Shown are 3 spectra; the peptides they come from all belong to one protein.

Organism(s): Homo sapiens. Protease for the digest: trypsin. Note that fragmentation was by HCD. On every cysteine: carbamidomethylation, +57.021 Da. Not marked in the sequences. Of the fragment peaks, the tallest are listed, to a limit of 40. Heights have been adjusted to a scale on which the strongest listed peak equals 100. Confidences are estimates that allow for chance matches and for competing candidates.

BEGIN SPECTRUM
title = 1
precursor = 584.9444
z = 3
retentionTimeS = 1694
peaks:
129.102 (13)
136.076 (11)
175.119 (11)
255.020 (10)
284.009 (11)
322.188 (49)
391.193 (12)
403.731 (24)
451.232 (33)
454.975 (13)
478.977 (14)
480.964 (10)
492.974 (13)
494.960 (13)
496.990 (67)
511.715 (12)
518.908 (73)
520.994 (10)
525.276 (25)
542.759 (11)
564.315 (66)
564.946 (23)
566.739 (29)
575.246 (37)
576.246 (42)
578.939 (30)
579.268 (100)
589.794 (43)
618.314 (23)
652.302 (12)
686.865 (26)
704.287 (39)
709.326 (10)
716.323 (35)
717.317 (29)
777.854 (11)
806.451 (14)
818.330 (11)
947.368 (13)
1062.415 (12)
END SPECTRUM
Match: RSSEDENENKIEFR [confident, 99%]
Identified fragments: 175.12 [y1], 322.19 [y2], 451.23 [y3], 564.32 [y4], 806.45 [y6], 403.73 [y6^2+], 525.28 [y8^2+], 589.79 [y9^2+], 575.25 [b5], 704.29 [b6], 818.33 [b7], 947.37 [b8], 716.32 [b12^2+], 578.94 [p-18^3+], 579.27 [p-17^3+]

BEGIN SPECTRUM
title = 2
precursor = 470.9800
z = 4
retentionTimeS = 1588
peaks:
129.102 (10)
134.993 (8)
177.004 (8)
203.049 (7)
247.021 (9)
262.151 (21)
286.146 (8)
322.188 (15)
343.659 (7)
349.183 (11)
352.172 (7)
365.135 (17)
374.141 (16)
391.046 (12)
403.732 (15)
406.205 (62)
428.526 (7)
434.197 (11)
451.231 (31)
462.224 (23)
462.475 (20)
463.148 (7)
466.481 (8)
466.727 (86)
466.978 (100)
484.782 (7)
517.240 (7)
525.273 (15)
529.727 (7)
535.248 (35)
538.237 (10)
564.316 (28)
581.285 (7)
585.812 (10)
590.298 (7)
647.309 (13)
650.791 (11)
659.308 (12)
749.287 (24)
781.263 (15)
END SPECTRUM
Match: KRSSEDENENKIEFR [fairly confident, 90%]
Identified fragments: 322.19 [y2], 451.23 [y3], 564.32 [y4], 403.73 [y6^2+], 525.27 [y8^2+], 647.31 [y10^2+], 352.17 [b6^2+], 538.24 [b9^2+], 659.31 [b11^2+], 581.29 [y9-17^2+], 286.15 [b5-17^2+], 343.66 [b6-17^2+], 529.73 [b9-17^2+], 650.79 [b11-17^2+], 466.48 [p-18^4+], 466.73 [p-17^4+], 466.98 [p-17^4+ isotope]

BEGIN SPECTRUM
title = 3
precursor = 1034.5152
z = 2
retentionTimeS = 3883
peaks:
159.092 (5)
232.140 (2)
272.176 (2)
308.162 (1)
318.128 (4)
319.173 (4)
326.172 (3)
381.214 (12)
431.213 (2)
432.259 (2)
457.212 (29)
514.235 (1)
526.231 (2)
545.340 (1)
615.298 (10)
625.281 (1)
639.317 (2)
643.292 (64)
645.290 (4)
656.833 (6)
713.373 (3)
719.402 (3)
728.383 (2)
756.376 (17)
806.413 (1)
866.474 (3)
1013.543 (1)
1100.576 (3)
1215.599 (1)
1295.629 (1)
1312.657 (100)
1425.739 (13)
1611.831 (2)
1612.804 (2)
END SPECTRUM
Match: (pyro)-QTLMWIPDSFFSSLLSGR [confident, 99%]
Identified fragments: 232.14 [y2], 319.17 [y3], 432.26 [y4], 545.34 [y5], 719.40 [y7], 866.47 [y8], 1013.54 [y9], 1100.58 [y10], 1215.60 [y11], 1312.66 [y12], 656.83 [y12^2+], 1425.74 [y13], 713.37 [y13^2+], 1611.83 [y14], 806.41 [y14^2+], 326.17 [b3], 457.21 [b4], 643.29 [b5], 756.38 [b6], 1295.63 [y12-17], 308.16 [b3-18], 625.28 [b5-18], 615.30 [a5], 728.38 [a6], 318.13 [int. MW], 431.21 [int. LMW], 159.09 [imm. W]

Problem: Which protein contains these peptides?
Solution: BTB/POZ domain-containing protein KCTD3 (KCTD3, Q9Y597).

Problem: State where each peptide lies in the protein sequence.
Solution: QTLMWIPDSFFSSLLSGR (34-51), KRSSEDENENKIEFR (740-754), RSSEDENENKIEFR (741-754).

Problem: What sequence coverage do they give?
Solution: Coverage 4% (33/815 residues).